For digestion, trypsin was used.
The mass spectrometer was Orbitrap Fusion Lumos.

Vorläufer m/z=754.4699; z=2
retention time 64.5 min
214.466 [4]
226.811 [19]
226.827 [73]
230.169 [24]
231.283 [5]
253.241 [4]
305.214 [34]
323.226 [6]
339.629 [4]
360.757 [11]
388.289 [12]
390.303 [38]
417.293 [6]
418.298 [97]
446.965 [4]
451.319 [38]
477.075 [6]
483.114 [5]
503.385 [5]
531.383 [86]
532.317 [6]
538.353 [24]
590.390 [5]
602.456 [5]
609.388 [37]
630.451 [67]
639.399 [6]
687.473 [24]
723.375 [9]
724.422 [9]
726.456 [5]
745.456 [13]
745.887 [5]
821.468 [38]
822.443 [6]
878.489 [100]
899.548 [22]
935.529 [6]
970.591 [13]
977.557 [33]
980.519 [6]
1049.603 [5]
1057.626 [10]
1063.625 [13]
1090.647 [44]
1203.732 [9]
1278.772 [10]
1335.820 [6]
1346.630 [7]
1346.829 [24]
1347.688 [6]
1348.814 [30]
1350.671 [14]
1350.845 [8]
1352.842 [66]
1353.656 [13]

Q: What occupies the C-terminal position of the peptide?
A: K, that is, lysine.

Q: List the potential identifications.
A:
1) (tmtpro)-ILVGPDASK(tmtpro): almost certain, 99%

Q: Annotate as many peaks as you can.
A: y1 (451.319), y2 (538.353), y3 (609.388), y4 (724.422), y5 (821.468), y6 (878.489), y7 (977.557), y8 (1090.647), b1 (418.298), b2 (531.383), b3 (630.451), b4 (687.473), b6 (899.548), b7 (970.591), b8 (1057.626), a1 (390.303), a2 (503.385), a3 (602.456), whole tag (305.214)

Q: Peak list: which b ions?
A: b1, b2, b3, b4, b6, b7 and b8.

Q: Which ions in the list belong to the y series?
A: y1, y2, y3, y4, y5, y6, y7 and y8.

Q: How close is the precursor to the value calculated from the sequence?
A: The theoretical m/z is 754.4706, which gives an error of -0.9 ppm.

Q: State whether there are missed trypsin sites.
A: No missed cleavages.